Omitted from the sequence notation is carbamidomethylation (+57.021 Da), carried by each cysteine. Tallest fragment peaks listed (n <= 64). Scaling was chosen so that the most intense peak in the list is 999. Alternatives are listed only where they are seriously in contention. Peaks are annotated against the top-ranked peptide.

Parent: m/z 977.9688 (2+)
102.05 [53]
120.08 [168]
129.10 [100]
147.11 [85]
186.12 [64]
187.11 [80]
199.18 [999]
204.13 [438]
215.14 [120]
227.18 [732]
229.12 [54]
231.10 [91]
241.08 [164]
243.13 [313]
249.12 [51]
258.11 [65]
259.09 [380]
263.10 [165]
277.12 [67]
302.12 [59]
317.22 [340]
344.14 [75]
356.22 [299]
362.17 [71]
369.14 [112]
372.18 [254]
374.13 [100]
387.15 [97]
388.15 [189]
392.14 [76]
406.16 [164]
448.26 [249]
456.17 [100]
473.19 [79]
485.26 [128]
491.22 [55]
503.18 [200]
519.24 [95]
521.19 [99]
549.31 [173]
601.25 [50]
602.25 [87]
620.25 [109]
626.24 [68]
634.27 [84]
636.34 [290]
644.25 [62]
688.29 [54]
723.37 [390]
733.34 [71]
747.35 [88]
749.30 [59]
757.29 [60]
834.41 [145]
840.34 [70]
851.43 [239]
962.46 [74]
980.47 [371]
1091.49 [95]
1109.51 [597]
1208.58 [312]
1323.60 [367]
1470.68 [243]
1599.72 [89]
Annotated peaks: 147.11: y_1, 204.13: y_2, 317.22: y_3, 448.26: y_4, 549.31: y_5, 636.34: y_6, 723.37: y_7, 851.43: y_8, 980.47: y_9, 1109.51: y_10, 1208.58: y_11, 1323.60: y_12, 1470.68: y_13, 1599.72: y_14, 227.18: b_2, 356.22: b_3, 485.26: b_4, 747.35: b_6, 129.10: y_1-H2O, 186.12: y_2-H2O, 187.11: y_2-NH3, 834.41: y_8-NH3, 962.46: y_9-H2O, 1091.49: y_10-H2O, 199.18: a_2, 215.14: LE-CO internal, 229.12: VE internal, 231.10: EE-CO internal, 241.08: EE-H2O internal, 243.13: LE internal, 249.12: EF-CO internal, 258.11: EQ internal, 259.09: EE internal, 263.10: FD internal, 277.12: EF internal, 344.14: DVE internal, 362.17: FDV internal, 369.14: EEQ-H2O internal, 372.18: LEE internal, 374.13: EFD-H2O internal, 387.15: EEQ internal, 388.15: EEF-H2O internal, 392.14: EFD internal, 406.16: EEF internal, 473.19: DVEE internal, 519.24: LEEF internal, 521.19: EEFD internal, 102.05: Imm-E, 120.08: Imm-F
ID: ILEEFDVEEQSSTMLGK (prob. 0.99)
Elemental formula: C84H135N19O32S | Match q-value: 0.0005 | Neutral mass: 1953.923 Da | Stretches of unproven order: none

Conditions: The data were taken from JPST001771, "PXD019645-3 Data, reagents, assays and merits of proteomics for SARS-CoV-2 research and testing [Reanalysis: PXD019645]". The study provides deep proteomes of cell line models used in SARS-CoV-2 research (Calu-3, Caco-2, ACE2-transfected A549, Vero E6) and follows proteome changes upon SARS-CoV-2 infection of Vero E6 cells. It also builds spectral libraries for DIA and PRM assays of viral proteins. Enzyme: trypsin. Instrument = Orbitrap Fusion Lumos.